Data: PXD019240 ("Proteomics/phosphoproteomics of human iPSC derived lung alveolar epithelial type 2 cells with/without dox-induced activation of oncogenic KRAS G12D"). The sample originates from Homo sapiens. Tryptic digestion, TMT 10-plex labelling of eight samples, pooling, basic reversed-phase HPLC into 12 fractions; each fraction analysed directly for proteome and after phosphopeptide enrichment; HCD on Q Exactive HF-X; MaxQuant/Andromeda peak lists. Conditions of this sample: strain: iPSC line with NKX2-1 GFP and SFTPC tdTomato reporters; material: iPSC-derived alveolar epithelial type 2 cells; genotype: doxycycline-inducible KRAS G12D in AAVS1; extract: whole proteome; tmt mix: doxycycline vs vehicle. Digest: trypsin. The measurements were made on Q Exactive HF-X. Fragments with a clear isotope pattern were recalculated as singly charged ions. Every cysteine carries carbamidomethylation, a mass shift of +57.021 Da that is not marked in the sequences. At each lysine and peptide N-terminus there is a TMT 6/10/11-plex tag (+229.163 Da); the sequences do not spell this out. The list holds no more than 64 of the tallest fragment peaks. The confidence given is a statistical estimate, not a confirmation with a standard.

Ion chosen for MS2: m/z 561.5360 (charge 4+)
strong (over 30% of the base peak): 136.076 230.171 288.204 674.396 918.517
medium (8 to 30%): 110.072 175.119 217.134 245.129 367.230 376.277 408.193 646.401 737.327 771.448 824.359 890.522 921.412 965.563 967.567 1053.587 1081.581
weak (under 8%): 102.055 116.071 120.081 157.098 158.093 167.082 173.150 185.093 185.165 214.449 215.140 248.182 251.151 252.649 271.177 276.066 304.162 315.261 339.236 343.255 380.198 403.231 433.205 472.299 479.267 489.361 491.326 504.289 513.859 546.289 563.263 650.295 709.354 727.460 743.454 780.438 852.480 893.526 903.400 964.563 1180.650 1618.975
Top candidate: HHGIPFYVAAPSSSCDLR
Confidence: 0.99
Chemical formula: C97[13C]4H152N27[15N]O28S
Calculated mass: 2242.1156 Da
Mass error: -0.3 ppm
Matched intensity: 80%
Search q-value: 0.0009
Source protein: Methylthioribose-1-phosphate isomerase (MRI1, Q9BV20)
Species: Homo sapiens
Observed mass: 2242.115 Da
Order not fixed by the main ion series: G3-I4
Peaks accounted for: y_1 at 175.119; y_2 at 288.204; y_3 at 403.231; y_4 at 563.263; y_5 at 650.295; y_6 at 737.327; y_7 at 824.359; y_8 at 921.412; b_1 at 367.230; b_2 at 504.289; b_2++ at 252.649; b_4 at 674.396; b_5 at 771.448; b_6 at 918.517; b_7 at 1081.581; b_8 at 1180.650; y_1-NH3 at 158.093; y_2-NH3 at 271.177; y_8-H2O at 903.400; a_1 at 339.236; a_4 at 646.401; a_5 at 743.454; a_6 at 890.522; a_7 at 1053.587; internal-PS-CO at 157.098; internal-PS-H2O at 167.082; internal-PS at 185.093; internal-PF-CO at 217.134; internal-PF at 245.129; internal-CD at 276.066; internal-PFY at 408.193; immonium H at 110.072; immonium F at 120.081; immonium Y at 136.076; intact tag at 230.171